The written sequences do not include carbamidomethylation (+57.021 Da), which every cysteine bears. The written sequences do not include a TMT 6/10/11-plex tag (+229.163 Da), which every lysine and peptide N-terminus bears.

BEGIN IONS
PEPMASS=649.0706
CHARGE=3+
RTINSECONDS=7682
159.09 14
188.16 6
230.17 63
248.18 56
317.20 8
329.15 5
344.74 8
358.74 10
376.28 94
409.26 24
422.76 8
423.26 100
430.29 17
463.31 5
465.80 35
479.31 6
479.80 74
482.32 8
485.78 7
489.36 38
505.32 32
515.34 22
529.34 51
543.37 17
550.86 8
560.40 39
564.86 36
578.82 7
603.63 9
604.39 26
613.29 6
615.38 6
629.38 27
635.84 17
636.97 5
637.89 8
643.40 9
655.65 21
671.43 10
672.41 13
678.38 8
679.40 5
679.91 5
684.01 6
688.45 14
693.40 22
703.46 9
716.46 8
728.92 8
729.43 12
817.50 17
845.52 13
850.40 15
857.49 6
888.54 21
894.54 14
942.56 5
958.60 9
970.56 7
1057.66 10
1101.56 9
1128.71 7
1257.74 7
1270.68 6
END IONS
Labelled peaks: 230.17 cleaved tag; 329.15 AEQ internal; 358.74 b2^2; 376.28 y1; 423.26 b3^2; 479.80 b4^2; 489.36 y2; 529.34 b5^2; 543.37 y3-NH3; 560.40 y3; 564.86 b6^2; 629.38 b7^2; 643.40 precursor-NH3^3; 671.43 y4-NH3; 688.45 y4; 693.40 b8^2; 728.92 b9^2; 729.43 b9^2 M+1; 817.50 y5; 845.52 b3; 888.54 y6; 958.60 b4; 1057.66 b5; 1128.71 b6; 1257.74 b7
Possible peptides:
1) KEELVAEQALK 50%
2) KEELVAEQAIK 50%
Measured neutral mass: 1944.190 Da

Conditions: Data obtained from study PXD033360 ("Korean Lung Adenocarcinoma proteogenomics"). Taxon: Homo sapiens. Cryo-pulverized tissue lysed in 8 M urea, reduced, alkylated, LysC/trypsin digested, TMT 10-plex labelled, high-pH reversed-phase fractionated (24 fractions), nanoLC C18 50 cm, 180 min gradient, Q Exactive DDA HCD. Sample conditions: material: lung tissue; clinical group: never-smoker lung adenocarcinoma without EGFR or ALK alteration; extract: tryptic peptides, high-pH reversed-phase fraction, global proteome; fraction: 17. The digesting enzyme was trypsin. Data were collected with HCD fragmentation on Q Exactive.